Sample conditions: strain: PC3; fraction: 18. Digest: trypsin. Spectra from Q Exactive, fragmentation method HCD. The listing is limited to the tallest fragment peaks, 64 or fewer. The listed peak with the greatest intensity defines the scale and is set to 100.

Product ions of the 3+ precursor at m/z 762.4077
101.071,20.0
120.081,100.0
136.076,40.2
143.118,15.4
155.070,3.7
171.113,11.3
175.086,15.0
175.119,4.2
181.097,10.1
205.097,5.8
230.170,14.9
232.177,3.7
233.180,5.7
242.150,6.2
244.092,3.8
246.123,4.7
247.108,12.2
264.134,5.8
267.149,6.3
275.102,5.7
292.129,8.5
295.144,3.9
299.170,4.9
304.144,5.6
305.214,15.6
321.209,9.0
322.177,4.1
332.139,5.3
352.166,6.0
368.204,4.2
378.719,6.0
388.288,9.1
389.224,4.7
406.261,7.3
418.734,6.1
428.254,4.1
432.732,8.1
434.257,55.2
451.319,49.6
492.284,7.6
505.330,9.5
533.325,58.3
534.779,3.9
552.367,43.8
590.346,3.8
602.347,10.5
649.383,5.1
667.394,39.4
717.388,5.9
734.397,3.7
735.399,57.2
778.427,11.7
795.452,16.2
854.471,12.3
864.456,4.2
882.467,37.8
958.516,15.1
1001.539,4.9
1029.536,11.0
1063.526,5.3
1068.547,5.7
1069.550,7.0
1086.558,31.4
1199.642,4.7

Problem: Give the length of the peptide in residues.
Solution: 13 residues in total.

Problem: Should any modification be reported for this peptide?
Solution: Yes. What should be reported: a TMTpro tag on the N-terminus, oxidation on W3 and a TMTpro tag on K13.

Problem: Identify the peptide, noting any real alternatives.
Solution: (tmtpro)-EVW(ox)FFGLQYQDTK(tmtpro) (strong, 90%)

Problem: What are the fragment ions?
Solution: immonium Q (101.071) | immonium F (120.081) | immonium Y (136.076) | int. GL-CO (143.118) | int. GL (171.113) | int. FG (205.097) | int. LQ (242.150) | int. QD (244.092) | int. QY-CO (264.134) | int. FF-CO (267.149) | int. QY (292.129) | int. FF (295.144) | int. GLQ (299.170) | tag ion (305.214) | int. FFG (352.166) | y4-H2O^2 (389.224) | a1 (406.261) | b1 (434.257) | y1 (451.319) | a2 (505.330) | b2 (533.325) | y2 (552.367) | y3-H2O (649.383) | y3 (667.394) | b3-H2O (717.388) | b3 (735.399) | y4-NH3 (778.427) | y4 (795.452) | a4 (854.471) | b4-H2O (864.456) | b4 (882.467) | y5 (958.516) | a5 (1001.539) | b5 (1029.536) | b6-H2O (1068.547) | y6-NH3 (1069.550) | b6 (1086.558) | b7 (1199.642)